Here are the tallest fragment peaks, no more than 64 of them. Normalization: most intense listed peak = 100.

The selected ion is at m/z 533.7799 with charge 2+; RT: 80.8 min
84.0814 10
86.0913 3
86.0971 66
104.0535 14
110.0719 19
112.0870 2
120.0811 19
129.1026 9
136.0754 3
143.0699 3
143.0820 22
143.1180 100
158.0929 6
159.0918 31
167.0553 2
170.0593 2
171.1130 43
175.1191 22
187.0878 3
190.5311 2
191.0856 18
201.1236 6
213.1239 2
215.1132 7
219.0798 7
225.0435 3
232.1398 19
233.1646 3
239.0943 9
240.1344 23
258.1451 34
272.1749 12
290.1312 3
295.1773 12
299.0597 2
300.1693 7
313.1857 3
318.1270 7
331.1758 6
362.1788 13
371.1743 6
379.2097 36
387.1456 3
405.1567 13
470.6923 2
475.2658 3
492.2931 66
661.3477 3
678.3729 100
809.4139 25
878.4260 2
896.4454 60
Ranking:
#1 GLSMWLFGR | firm, 99%
Molecular formula: C50H75N13O11S
Explained intensity: 87%
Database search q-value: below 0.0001
Neutral mass: 1065.545 Da
Annotation:
84.0814 10 ?
86.0913 3 ?
86.0971 66 imm. L/I
104.0535 14 imm. M
110.0719 19 ?
112.0870 2 imm. R-NH3
120.0811 19 imm. F
129.1026 9 ?
136.0754 3 ?
143.0699 3 ?
143.0820 22 ?
143.1180 100 a2
158.0929 6 y1-NH3
159.0918 31 imm. W
167.0553 2 ?
170.0593 2 ?
171.1130 43 b2
175.1191 22 y1
187.0878 3 ?
190.5311 2 ?
191.0856 18 int SM-CO
201.1236 6 int LS
213.1239 2 ?
215.1132 7 y2-NH3
219.0798 7 int SM
225.0435 3 ?
232.1398 19 y2
233.1646 3 ?
239.0943 9 ?
240.1344 23 b3-H2O
258.1451 34 b3
272.1749 12 int WL-CO
290.1312 3 int MW-CO
295.1773 12 ?
299.0597 2 ?
300.1693 7 int WL
313.1857 3 ?
318.1270 7 int MW
331.1758 6 y5-NH3++
362.1788 13 y3-NH3
371.1743 6 b4-H2O
379.2097 36 y3
387.1456 3 int SMW-H2O
405.1567 13 int SMW
470.6923 2 ?
475.2658 3 y4-NH3
492.2931 66 y4
661.3477 3 y5-NH3
678.3729 100 y5
809.4139 25 y6
878.4260 2 ?
896.4454 60 y7

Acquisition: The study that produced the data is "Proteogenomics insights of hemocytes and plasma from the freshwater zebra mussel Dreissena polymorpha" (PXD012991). Sample from Dreissena polymorpha. Proteins were subjected to digestion with trypsin. Measurements were performed with Q Exactive as the instrument.